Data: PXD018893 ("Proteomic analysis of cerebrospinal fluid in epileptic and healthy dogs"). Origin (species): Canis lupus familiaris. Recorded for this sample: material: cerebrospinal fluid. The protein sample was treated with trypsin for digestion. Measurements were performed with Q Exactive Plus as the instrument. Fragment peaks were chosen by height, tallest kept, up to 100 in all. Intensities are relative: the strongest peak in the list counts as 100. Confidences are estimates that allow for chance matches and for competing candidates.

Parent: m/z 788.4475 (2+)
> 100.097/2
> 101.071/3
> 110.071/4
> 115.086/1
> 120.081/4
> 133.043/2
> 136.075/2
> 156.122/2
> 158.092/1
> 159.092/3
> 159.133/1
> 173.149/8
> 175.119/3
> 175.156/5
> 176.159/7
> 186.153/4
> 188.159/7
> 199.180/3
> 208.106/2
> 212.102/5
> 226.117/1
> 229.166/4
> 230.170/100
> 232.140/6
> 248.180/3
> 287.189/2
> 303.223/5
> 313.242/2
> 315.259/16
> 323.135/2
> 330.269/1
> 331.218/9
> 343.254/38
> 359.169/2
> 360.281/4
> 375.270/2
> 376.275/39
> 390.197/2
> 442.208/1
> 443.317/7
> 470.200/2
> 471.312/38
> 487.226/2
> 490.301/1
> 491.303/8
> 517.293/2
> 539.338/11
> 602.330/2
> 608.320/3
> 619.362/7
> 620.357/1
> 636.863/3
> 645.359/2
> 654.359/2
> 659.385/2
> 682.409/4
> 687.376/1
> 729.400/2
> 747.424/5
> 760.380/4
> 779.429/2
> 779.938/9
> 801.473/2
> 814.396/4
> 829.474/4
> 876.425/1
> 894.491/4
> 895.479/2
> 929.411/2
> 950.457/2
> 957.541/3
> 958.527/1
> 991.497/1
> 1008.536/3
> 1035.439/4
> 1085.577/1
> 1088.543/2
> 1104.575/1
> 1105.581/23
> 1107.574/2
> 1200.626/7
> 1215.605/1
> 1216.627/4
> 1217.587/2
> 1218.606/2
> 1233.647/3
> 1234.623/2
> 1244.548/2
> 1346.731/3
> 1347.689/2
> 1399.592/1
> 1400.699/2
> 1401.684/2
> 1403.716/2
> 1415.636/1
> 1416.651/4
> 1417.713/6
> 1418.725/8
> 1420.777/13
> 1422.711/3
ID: (tmt)-LQPNFQQDK(tmt) - 0.99
Mods: a TMT 6/10/11-plex tag on the N-terminus and a TMT 6/10/11-plex tag on K9
Molecular formula: C65[13C]8H116N16[15N]2O20
Theoretical neutral mass: 1574.8822 Da
Matched intensity: 62%
Bonds covered: 8 of 8
Precursor neutral mass: 1574.880 Da
Termini: one end was not made by the enzyme
Order not shown by the fragments: none
Assigned peaks:
* 376.275 = y1+
* 491.303 = y2+
* 619.362 = y3+
* 747.424 = y4+
* 894.491 = y5+
* 1008.536 = y6+
* 1105.581 = y7+
* 1233.647 = y8+
* 343.254 = b1+
* 471.312 = b2+
* 682.409 = b4+
* 829.474 = b5+
* 957.541 = b6+
* 1085.577 = b7+
* 1200.626 = b8+
* 602.330 = y3-NH3+
* 729.400 = y4-H2O+
* 991.497 = y6-NH3+
* 1088.543 = y7-NH3+
* 1216.627 = y8-NH3+
* 608.320 = y8-H2O++
* 315.259 = a1+
* 443.317 = a2+
* 779.938 = p-NH3++
* 212.102 = int. PN
* 226.117 = int. QP
* 359.169 = int. PNF
* 101.071 = immonium Q
* 120.081 = immonium F
* 230.170 = intact tag